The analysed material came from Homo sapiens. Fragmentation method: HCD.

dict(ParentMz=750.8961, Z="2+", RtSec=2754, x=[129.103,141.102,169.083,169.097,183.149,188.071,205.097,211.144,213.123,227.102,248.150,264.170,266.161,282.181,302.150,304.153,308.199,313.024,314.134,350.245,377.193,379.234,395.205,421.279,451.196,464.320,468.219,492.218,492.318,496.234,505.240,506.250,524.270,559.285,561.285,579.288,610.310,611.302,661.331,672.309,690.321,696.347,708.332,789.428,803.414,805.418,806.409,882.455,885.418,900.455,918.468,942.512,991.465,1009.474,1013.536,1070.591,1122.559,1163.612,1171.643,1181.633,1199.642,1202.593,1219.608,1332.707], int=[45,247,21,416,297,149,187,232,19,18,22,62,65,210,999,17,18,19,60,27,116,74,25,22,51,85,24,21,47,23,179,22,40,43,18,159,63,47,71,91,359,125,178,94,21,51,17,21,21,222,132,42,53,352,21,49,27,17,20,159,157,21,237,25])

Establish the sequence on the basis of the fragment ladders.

Precursor: m/z 750.8961; charge: 2+; neutral mass: 1499.778 Da.

y ions in order from the C-terminus, measured from water plus a proton (19.018):
y1 205.097: +186.079 = W
y2 302.150: +97.053 = P
y4 559.285: +257.135 = a gap that could be A + W, or E + K, or R + T
y5 696.347: +137.062 = H
y? 1009.474: +313.127 = an unread stretch
y? 1122.559: +113.085 = L/I
y? 1219.608: +97.049 = P
From: last y ion; to: whole peptide (MH+); difference: 281.18 = an unread stretch

b series, reading in from the N-terminus, initial value a proton (1.007):
b2 169.097: +168.090 = a gap that could be A + P
b3 282.181: +113.084 = L/I
b4 379.234: +97.053 = P
b5 492.318: +113.084 = L/I
b? 942.512: +450.194 = an unread stretch
b? 1070.591: +128.079 = K
b? 1199.642: +129.051 = E
Gap from the last b ion to MH+ - H2O: 283.13 = a gap that could be P + W

Together the steps give [168.090]LPL[313.127]HKEPW, with each open stretch written as its mass. Leu and Ile weigh the same, so both are written L.

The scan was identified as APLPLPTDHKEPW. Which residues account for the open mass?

The gap of 168.090 is AP, calculated 168.090.
The gap of 313.127 is PTD, calculated 313.127.
The whole peptide comes to 1499.777 Da, against 1499.778 measured.

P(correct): 0.99
Assigned peaks: y_2 = 302.15, b_2 = 169.10, y_8 = 1009.47, internal PL-CO = 183.15, a_2 = 141.10, y_10 = 1219.61, internal PL = 211.14, b_3 = 282.18, y_1 = 205.10, y_8 2+ = 505.24, internal PTDHKE = 708.33, internal PTDHK = 579.29, b_11-H2O = 1181.63, b_11 = 1199.64, y_5 = 696.35, internal HKE-H2O = 377.19, a_5 = 464.32, b_4 = 379.23, internal PLPTDH = 661.33, internal HK = 266.16, y_10 2+ = 610.31, b_3-H2O = 264.17, internal PTD = 314.13, y_8-H2O = 991.47, internal PTDH = 451.20, b_10 = 1070.59, b_5 = 492.32, y_4 = 559.29, b_9 = 942.51, internal PLPTD = 524.27, y_9 = 1122.56, internal HKE = 395.21, y_8-H2O 2+ = 496.23, internal PLPL = 421.28, y_10-NH3 = 1202.59, a_11 = 1171.64, internal EP = 227.10, internal PLP = 308.20